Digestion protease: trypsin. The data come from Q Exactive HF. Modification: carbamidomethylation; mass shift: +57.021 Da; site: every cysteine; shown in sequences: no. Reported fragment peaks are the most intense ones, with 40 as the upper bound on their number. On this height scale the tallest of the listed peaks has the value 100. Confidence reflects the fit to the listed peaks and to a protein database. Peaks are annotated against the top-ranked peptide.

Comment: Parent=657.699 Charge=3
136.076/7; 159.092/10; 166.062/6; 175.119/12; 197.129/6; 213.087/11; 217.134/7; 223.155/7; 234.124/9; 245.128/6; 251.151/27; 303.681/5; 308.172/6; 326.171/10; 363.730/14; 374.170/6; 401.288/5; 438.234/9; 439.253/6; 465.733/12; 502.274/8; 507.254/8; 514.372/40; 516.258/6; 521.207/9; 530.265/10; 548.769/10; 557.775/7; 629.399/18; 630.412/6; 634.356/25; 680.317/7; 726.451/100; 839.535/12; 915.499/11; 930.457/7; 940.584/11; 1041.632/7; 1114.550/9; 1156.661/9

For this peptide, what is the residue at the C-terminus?
R (arginine).

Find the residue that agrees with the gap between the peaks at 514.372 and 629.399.
They sit 115.027 apart, and that matches aspartate (D) (residue mass 115.027).

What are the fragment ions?
y6 726.451
y4 514.372
b2 251.151
y5 629.399
y6 2+ 363.730
y1 175.119
y7 839.535
b8 2+ 465.733
y8 940.584
internal-PD 213.087
imm(W) 159.092
internal-LPD 326.171
y10 1156.661
b10-H2O 1114.550
b9-H2O 2+ 507.254
y9 1041.632
a2 223.155
b8 930.457
b10-H2O 2+ 557.775
internal-LPDI 439.253
b9 2+ 516.258
internal-HLG 308.172
y3 401.288

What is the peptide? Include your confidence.
LHLGHAWDTTLPDIIIR
Estimated probability: 99%